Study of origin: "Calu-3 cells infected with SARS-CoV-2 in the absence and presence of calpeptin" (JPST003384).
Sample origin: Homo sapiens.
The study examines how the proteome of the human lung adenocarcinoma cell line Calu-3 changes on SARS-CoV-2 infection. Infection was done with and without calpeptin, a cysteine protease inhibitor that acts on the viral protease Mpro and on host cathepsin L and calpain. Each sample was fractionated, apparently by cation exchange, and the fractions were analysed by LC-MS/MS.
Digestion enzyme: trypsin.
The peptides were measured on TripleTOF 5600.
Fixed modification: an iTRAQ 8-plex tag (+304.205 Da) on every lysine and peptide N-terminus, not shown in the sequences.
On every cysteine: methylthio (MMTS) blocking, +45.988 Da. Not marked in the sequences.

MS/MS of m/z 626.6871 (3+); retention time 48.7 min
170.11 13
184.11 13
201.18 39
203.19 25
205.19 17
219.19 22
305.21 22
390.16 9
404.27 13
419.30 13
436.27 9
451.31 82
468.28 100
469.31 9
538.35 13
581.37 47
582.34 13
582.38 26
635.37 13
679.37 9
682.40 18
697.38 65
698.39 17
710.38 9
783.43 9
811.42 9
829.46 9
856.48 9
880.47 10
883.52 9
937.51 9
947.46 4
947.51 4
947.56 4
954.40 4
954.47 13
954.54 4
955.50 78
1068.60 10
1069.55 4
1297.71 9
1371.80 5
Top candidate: YITGTDILDMK
Probability: 99%
Modified residues: only the fixed ones | Elemental formula: C70[13C]14H140N18[15N]2O25S | Calculated monoisotopic mass: 1877.0430 Da | Mass error: -1.9 ppm | Backbone bonds with an ion: 7 of 10 | From protein: Transmembrane emp24 domain-containing protein 5 (TMED5, Q9Y3A6) | Location: 142-152 | Protein's organism: Homo sapiens | Measured neutral mass: 1877.039 Da | Order not fixed by the main ion series: G4-D6, D9-M10
Fragment ions:
170.11 13 n/a
184.11 13 n/a
201.18 39 n/a
203.19 25 n/a
205.19 17 n/a
219.19 22 n/a
305.21 22 n/a
390.16 9 n/a
404.27 13 n/a
419.30 13 n/a
436.27 9 n/a
451.31 82 y1
468.28 100 b1
469.31 9 n/a
538.35 13 n/a
581.37 47 b2
582.34 13 n/a
582.38 26 n/a
635.37 13 n/a
679.37 9 y3-H2O
682.40 18 b3
697.38 65 y3
698.39 17 n/a
710.38 9 n/a
783.43 9 n/a
811.42 9 n/a
829.46 9 n/a
856.48 9 n/a
880.47 10 n/a
883.52 9 n/a
937.51 9 b6-H2O
947.46 4 n/a
947.51 4 n/a
947.56 4 n/a
954.40 4 n/a
954.47 13 n/a
954.54 4 n/a
955.50 78 b6
1068.60 10 b7
1069.55 4 n/a
1297.71 9 y9
1371.80 5 n/a